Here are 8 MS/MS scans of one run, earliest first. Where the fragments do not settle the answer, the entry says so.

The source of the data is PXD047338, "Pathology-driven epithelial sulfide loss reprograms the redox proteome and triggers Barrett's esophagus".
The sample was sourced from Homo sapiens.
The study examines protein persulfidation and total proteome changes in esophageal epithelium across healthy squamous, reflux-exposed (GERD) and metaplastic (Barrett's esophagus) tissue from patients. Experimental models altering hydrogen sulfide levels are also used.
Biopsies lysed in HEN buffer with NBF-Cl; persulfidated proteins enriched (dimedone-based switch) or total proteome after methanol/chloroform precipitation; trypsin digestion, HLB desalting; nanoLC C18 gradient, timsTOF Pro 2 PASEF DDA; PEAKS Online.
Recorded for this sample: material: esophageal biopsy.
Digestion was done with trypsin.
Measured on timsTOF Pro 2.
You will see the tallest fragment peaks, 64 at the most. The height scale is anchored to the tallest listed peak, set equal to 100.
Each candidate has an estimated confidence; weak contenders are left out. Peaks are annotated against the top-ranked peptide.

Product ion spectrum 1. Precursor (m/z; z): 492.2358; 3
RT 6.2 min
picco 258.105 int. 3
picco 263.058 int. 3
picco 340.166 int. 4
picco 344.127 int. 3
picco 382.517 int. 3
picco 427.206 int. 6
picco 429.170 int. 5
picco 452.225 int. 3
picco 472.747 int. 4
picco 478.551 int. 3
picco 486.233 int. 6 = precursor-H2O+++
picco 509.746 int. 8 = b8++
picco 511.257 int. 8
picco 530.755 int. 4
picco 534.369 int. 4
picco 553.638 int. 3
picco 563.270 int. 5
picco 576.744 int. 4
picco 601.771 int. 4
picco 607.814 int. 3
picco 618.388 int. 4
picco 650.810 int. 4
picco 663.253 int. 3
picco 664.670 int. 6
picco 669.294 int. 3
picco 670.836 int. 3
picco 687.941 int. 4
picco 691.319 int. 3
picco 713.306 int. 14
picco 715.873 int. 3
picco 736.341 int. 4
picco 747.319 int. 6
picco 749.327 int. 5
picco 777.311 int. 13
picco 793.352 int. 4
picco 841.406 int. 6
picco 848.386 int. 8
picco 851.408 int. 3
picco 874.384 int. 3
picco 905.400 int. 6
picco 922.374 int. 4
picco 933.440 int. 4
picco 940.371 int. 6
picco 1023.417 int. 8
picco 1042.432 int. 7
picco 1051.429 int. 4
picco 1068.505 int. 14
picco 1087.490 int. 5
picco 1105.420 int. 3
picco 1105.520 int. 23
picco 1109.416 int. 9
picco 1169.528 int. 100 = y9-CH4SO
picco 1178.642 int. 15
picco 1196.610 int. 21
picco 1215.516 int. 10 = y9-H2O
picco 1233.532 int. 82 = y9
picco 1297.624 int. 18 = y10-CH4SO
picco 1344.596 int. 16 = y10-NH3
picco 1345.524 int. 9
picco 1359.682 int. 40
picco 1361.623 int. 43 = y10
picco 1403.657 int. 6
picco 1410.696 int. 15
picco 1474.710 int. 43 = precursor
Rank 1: LKTM(+15.99)RQEDYM(+15.99)K (confidence 0.85); or something unlisted (confidence 0.15)

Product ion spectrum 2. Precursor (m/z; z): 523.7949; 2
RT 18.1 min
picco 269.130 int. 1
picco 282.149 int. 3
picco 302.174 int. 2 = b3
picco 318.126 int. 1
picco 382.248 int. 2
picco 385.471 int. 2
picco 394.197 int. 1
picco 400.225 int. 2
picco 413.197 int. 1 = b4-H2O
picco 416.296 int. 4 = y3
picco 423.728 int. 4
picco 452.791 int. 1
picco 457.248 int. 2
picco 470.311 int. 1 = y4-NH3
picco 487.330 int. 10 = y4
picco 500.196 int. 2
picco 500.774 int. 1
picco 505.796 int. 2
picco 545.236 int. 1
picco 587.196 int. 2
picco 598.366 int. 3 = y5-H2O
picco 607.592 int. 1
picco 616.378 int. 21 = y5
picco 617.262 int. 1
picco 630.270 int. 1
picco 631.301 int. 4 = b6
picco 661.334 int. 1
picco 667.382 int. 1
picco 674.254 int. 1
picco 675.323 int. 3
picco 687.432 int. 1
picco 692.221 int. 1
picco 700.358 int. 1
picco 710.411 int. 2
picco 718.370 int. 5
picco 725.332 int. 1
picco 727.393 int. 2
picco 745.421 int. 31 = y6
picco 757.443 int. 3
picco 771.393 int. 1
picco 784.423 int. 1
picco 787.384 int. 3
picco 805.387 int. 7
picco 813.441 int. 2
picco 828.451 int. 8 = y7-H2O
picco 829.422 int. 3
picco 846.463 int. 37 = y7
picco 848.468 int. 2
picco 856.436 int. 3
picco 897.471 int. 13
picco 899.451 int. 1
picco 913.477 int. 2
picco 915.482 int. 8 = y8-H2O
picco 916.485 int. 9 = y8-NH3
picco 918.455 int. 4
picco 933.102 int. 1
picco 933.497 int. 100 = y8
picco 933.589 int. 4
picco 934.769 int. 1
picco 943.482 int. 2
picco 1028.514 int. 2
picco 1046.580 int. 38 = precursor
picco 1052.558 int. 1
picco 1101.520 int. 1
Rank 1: ISTEEAIRK (confidence 0.99)

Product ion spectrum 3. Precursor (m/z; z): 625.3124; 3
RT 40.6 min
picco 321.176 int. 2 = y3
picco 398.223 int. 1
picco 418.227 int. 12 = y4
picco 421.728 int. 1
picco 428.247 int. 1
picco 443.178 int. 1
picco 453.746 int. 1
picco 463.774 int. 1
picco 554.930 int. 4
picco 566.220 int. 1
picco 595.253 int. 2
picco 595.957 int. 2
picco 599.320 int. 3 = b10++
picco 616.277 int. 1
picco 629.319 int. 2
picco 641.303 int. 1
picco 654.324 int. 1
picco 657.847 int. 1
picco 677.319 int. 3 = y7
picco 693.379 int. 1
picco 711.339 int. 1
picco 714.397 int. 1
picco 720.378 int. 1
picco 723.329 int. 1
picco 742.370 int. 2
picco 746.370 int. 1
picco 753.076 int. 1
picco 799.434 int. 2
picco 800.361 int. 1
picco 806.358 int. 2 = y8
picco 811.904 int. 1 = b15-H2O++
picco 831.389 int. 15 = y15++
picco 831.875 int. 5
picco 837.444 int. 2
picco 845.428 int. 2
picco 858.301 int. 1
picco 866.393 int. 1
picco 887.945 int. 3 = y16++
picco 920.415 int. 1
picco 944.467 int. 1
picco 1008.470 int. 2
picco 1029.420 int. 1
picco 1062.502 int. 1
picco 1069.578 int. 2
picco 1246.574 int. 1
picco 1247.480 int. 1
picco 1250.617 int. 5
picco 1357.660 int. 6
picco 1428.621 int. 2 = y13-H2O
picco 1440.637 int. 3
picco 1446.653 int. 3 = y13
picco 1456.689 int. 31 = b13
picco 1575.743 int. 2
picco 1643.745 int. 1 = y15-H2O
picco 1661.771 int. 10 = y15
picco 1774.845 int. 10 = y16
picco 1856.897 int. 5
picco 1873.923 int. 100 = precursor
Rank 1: VLSKEFHLNESGDPSSK (confidence 0.90)

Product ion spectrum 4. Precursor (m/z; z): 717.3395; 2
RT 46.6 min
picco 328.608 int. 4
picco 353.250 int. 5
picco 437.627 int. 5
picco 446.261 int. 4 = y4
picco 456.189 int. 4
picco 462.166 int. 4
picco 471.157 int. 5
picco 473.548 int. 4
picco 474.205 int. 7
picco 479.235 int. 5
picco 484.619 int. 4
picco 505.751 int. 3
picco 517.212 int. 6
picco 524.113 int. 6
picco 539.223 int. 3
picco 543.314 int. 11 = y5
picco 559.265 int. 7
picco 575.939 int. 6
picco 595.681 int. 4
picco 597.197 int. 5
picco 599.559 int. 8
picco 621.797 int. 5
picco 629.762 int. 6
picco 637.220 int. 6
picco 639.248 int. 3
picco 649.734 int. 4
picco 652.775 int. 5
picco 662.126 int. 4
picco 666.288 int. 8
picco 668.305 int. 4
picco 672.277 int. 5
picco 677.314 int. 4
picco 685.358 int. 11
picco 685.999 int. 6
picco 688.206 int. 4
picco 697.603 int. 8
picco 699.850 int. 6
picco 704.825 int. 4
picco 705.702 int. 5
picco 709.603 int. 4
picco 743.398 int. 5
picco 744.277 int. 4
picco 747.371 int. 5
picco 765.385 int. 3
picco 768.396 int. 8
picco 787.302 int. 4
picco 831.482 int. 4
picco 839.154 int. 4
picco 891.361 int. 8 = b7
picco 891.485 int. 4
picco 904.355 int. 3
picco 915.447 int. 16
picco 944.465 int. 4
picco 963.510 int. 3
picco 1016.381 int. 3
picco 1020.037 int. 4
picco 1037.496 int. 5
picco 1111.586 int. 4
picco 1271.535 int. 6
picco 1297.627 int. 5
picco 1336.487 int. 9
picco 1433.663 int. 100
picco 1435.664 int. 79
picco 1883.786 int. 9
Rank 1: (-17.03)-QNM(+15.99)ENKFPGLEK (confidence 0.60); or something unlisted (confidence 0.40)

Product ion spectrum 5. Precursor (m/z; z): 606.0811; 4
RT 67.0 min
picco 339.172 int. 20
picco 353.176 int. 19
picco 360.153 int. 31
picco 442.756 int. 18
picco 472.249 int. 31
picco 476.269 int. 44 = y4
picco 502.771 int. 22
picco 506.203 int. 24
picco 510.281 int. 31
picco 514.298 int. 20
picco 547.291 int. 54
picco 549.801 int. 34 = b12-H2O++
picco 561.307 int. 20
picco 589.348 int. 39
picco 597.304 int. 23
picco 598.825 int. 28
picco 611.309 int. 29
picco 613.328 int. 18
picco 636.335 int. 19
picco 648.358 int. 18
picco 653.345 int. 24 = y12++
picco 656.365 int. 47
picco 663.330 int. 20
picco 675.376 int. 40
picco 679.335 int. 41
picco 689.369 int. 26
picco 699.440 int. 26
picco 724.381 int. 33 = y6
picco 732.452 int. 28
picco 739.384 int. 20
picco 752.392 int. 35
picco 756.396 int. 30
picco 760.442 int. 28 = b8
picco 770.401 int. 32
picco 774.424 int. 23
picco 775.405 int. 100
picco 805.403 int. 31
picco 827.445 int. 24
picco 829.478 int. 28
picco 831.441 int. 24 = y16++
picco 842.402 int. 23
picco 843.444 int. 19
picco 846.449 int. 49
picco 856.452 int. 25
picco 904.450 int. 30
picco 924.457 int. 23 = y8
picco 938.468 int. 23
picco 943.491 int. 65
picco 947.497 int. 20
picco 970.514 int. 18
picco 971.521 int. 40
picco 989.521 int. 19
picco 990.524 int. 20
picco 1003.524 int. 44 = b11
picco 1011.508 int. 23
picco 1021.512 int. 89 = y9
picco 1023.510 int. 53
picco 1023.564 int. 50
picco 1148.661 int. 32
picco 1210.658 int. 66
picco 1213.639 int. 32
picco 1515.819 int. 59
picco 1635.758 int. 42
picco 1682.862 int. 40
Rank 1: VKAHGPGLEGGLVGKPAEFTIDTK (confidence 0.90)

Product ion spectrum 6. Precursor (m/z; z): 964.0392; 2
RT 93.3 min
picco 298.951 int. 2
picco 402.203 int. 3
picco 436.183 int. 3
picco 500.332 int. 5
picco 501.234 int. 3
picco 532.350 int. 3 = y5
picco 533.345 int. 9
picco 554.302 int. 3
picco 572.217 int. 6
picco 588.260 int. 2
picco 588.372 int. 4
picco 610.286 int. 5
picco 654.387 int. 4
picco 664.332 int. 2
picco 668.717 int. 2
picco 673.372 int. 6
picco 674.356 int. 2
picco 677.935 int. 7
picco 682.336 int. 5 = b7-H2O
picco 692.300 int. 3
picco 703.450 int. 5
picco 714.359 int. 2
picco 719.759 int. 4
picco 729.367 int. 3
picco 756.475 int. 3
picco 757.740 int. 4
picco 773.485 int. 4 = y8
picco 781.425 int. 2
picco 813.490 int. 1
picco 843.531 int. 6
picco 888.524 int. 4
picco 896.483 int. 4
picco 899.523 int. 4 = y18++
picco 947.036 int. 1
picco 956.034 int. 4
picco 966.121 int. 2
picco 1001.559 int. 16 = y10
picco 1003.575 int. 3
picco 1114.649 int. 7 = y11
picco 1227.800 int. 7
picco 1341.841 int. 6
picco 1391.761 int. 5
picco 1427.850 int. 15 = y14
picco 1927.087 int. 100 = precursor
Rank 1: EVGDVSILINNAGIVTGKK (confidence 0.90)

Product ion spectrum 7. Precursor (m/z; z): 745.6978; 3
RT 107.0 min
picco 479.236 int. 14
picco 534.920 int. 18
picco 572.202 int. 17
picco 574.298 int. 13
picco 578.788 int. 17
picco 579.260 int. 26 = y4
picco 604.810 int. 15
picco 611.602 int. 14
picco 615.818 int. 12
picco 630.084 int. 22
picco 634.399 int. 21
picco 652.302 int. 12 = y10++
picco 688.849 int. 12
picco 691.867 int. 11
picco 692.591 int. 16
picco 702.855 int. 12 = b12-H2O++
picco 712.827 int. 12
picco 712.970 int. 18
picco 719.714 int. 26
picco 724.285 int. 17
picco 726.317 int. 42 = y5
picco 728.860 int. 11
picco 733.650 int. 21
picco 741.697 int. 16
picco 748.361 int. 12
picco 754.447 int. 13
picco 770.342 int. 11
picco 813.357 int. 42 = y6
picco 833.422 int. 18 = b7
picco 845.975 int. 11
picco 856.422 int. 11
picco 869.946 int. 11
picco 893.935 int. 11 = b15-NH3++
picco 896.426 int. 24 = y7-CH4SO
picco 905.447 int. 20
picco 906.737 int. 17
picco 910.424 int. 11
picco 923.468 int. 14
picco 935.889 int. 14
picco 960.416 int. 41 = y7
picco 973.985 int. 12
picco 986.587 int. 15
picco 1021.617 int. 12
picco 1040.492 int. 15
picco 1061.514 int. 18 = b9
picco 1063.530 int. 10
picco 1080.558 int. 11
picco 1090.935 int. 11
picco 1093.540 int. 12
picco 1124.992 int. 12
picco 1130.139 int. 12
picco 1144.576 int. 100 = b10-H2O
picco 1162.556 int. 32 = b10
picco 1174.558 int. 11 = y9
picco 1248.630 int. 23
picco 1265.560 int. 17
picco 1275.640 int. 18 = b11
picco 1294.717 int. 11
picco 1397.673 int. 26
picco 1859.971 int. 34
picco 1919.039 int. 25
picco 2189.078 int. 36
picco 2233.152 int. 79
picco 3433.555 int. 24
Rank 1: IKEM(+15.99)DLSVETLFSFM(+15.99)QER (confidence 0.90)

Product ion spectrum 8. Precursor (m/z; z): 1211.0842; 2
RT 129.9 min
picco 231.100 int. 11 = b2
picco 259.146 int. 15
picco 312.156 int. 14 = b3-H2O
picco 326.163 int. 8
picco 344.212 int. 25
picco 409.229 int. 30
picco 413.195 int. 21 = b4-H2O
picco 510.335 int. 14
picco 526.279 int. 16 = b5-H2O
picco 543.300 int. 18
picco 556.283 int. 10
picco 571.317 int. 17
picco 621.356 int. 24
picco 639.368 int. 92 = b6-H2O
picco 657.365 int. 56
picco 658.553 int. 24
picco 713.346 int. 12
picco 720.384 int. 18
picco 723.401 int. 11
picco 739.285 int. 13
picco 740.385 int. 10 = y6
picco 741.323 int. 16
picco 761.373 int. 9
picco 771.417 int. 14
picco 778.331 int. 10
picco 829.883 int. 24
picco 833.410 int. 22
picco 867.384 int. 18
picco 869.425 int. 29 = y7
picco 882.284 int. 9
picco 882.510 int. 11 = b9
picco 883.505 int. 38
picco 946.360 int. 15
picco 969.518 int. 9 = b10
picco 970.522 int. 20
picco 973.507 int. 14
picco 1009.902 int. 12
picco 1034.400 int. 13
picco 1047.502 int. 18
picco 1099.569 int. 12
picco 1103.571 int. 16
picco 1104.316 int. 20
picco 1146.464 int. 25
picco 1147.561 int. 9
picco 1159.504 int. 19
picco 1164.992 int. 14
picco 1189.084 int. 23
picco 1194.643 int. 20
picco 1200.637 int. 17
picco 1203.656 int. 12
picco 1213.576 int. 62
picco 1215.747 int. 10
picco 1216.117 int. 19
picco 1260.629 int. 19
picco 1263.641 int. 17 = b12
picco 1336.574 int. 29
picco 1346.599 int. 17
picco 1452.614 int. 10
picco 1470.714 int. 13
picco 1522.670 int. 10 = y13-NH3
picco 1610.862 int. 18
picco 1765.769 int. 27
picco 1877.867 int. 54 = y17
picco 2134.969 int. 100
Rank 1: ETVTILPGASFFSSDESFAM(+15.99)IR (confidence 0.90)